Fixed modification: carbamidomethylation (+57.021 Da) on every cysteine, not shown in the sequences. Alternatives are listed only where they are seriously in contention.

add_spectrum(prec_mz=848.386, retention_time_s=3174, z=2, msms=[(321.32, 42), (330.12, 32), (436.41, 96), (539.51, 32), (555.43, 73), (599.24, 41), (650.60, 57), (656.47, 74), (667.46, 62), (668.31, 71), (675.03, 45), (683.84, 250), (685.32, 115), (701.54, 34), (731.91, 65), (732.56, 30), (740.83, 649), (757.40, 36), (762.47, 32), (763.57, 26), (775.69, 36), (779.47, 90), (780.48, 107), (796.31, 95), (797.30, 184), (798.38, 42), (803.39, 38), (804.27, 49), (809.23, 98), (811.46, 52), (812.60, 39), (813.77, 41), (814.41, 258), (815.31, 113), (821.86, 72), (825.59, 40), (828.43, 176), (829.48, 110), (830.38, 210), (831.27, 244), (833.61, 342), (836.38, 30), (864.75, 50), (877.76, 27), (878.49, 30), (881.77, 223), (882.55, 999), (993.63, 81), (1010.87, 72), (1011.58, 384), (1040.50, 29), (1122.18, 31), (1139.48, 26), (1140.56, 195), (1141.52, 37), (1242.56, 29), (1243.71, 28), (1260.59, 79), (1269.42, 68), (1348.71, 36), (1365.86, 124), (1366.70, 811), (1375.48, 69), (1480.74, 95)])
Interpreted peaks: 555.43 -> y5, 656.47 -> y6 +T, 882.55 -> y8 +PE, 1011.58 -> y9 +E, 1140.56 -> y10 +E, 1366.70 -> y12 +PE, 683.84 -> y12^2+, 1480.74 -> y13 +N, 740.83 -> y13^2+, 330.12 -> b3 +TNN, 685.32 -> b6 +PEE, 814.41 -> b7 +E, 1040.50 -> b9 +PE, 1141.52 -> b10 +T, 993.63 -> y9-H2O, 1348.71 -> y12-H2O, 667.46 -> b6-H2O, 668.31 -> b6-NH3, 796.31 -> b7-H2O, 797.30 -> b7-NH3, 798.38 -> b7-NH3 isotope, 815.31 -> b7 isotope
Peptide call: TNNPEEEPETLDSSK(+6)
Match confidence: confident, 99%
Mods: a heavy SILAC label on K15
Elemental formula: C62[13C]6H108N18O32
Calculated monoisotopic mass: 1694.7578 Da
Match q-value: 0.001
Precursor neutral mass: 1694.757 Da
Stretches of unproven order: T1-N2, P4-E5, P8-E9, L11-K15

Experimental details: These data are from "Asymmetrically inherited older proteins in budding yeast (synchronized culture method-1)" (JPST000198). The sample analysed here came from Saccharomyces cerevisiae. Proteins were subjected to digestion with trypsin. The instrument was LTQ Orbitrap. Low-resolution MS/MS; allow 0.5 m/z on fragment masses.